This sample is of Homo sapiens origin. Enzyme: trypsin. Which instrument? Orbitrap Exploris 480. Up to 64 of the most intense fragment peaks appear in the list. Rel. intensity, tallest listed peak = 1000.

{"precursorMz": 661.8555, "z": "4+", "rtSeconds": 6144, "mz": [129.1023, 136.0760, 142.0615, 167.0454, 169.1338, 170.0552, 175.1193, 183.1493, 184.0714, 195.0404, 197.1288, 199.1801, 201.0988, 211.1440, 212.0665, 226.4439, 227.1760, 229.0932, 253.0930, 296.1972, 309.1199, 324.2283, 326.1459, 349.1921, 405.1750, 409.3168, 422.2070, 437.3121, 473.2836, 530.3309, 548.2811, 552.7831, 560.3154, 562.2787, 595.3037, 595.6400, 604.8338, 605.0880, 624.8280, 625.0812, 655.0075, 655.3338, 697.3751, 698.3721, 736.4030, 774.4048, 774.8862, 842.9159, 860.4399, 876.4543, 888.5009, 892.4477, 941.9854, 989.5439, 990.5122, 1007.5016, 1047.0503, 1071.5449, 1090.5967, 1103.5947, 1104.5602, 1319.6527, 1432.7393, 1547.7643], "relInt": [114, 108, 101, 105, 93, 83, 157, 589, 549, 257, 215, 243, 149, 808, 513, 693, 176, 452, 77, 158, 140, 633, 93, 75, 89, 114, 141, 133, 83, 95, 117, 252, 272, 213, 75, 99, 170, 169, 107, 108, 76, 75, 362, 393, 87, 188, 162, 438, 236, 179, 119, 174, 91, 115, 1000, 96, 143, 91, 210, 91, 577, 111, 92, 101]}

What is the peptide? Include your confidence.
NNPLIIPVVHDLSQPFYHSQAVR - high, 99%

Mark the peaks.
y1: 175.12
y4: 473.28
y5: 560.32
y6: 697.38
y6++: 349.19
y7: 860.44
y8: 1007.50
y9: 1104.56
y9++: 552.78
y11: 1319.65
y12: 1432.74
y13: 1547.76
y14++: 842.92
y14+++: 562.28
y15++: 892.45
y15+++: 595.30
y16++: 941.99
y17++: 990.51
y18++: 1047.05
y18+++: 698.37
y19++: 1103.59
y21++++: 604.83
b2: 229.09
b3: 326.15
b2-NH3: 212.07
b3-NH3: 309.12
b4-NH3: 422.21
a2: 201.10
internal PV-CO: 169.13
internal PL-CO: 183.15
internal PV: 197.13
internal LI-CO: 199.18
internal PL: 211.14
internal LI: 227.18
internal HD: 253.09
internal PVV: 296.20
internal PLI: 324.23
internal PLII: 437.31
internal PVVHD: 548.28
imm Y: 136.08
y15+++ 13C: 595.64
y21++++ 13C: 605.09
Probably mixed in: NNKDSHSLTTNIMEILR (3+, m/z 662.67): y4 530.33, y7 888.50, y8 989.54, y9 1090.60